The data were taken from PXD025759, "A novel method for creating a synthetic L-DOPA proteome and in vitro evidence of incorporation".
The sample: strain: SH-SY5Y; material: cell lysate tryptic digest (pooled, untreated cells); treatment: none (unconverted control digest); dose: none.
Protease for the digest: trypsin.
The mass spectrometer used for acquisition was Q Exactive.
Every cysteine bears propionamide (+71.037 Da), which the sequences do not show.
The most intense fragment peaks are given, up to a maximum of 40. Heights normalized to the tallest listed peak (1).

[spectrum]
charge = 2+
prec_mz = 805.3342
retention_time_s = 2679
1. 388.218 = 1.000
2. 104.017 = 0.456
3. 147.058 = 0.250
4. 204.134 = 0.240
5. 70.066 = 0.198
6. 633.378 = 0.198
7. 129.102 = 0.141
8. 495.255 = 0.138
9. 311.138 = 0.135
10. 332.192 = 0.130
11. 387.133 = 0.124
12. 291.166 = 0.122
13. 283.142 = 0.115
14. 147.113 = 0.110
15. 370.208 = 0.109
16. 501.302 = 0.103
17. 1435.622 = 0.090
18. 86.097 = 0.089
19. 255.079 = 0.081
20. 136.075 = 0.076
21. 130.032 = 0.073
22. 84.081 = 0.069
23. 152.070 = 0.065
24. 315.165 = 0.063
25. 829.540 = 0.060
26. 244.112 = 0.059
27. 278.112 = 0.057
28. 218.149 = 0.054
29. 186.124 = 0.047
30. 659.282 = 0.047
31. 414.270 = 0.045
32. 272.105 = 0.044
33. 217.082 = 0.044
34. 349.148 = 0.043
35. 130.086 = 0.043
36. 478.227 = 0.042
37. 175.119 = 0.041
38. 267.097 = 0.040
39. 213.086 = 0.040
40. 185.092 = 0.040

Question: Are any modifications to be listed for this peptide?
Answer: The answer is no.

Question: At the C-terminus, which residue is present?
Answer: Lysine, symbol K.

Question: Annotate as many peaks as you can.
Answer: immonium P = 70.066 | immonium K-NH3 = 84.081 | immonium L/I = 86.097 | y1-H2O = 129.102 | y1-NH3 = 130.086 | a1 = 147.058 | y1 = 147.113 | int. PS = 185.092 | y2-H2O = 186.124 | y2 = 204.134 | int. PD = 213.086 | a2 = 244.112 | b2 = 272.105 | y3 = 291.166 | y4-H2O = 370.208 | b3 = 387.133 | y4 = 388.218 | y5 = 501.302 | y13 = 1435.622

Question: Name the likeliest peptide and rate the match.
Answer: CPDGSTCCELPSGK (0.99)

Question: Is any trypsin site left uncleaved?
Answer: No site was missed.

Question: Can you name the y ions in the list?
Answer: y1, y2, y3, y4, y5 and y13.

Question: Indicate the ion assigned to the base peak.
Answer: m/z 388.218 is y4: the last 4 residues (PSGK), charge 1+.